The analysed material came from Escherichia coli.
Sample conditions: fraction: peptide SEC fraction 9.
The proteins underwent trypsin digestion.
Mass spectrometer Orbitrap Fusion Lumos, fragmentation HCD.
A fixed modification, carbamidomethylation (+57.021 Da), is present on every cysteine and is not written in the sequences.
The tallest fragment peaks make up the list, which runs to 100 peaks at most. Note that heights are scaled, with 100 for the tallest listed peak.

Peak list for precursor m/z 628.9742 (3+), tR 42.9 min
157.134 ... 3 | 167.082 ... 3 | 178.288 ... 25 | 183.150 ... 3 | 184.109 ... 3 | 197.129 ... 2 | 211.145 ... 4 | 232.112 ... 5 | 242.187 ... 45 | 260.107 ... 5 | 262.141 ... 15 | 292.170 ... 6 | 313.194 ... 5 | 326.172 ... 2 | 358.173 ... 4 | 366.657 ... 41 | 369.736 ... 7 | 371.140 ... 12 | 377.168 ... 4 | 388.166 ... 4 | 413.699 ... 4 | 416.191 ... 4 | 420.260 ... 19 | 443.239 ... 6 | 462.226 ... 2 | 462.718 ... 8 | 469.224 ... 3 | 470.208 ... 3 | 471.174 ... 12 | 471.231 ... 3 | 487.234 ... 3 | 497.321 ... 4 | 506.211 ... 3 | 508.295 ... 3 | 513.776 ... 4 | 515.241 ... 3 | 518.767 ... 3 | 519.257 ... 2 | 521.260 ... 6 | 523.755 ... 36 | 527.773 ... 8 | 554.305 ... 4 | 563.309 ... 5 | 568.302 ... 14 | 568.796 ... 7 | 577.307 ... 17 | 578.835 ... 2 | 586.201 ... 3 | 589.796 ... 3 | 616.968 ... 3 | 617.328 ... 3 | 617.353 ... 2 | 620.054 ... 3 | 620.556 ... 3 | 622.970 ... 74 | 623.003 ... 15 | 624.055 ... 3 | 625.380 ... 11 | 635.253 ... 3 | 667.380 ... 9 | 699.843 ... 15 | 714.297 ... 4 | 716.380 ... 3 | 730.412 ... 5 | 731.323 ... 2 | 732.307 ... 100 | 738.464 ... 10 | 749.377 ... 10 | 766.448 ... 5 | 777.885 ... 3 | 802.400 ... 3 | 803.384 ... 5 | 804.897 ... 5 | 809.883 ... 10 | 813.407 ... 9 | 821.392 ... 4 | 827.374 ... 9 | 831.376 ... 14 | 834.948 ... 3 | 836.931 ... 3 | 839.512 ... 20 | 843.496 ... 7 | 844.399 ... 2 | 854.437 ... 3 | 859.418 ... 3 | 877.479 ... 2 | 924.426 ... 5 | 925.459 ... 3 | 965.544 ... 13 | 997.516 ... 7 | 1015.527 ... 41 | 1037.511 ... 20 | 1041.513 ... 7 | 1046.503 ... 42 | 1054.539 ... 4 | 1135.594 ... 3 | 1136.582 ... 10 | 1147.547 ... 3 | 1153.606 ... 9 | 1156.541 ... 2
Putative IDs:
* QMQVGGKDPLVPEEN[Deamidated]DK | 99%
PTMs: deamidation on N15; Chemical formula: C79H129N21O30S; Error: +3.9 ppm; Share of listed intensity explained: 54%; Order not fixed by the main ion series: Q1-M2, G5-K7, D16-K17
Ions assigned: 262.14 y2; 377.17 y3; 506.21 y4; 635.25 y5; 732.31 y6; 366.66 y6²⁺; 831.38 y7; 416.19 y7²⁺; 1041.51 y9; 521.26 y9²⁺; 1156.54 y10; 699.84 y13²⁺; 749.38 y14²⁺; 813.41 y15²⁺; 260.11 b2; 388.17 b3; 487.23 b4; 844.40 b8; 471.23 b9²⁺; 1054.54 b10; 527.77 b10²⁺; 1153.61 b11; 577.31 b11²⁺; 714.30 y6-H2O; 804.90 y15-NH3²⁺; 371.14 b3-NH3; 469.22 b4-H2O; 470.21 b4-NH3; 827.37 b8-NH3; 413.70 b8-H2O²⁺; 924.43 b9-NH3; 462.23 b9-H2O²⁺; 462.72 b9-NH3²⁺; 1037.51 b10-NH3; 518.77 b10-H2O²⁺; 519.26 b10-NH3²⁺; 1135.59 b11-H2O; 1136.58 b11-NH3; 568.30 b11-H2O²⁺; 568.80 b11-NH3²⁺; 803.38 b15-H2O²⁺; 232.11 a2; 622.97 precursor-H2O³⁺; 183.15 internal PL-CO; 197.13 internal VP; 211.15 internal PL; 326.17 internal DPL; 358.17 internal GGKD; 471.17 internal PEEN[Deamidated]; 586.20 internal PEEN[Deamidated]D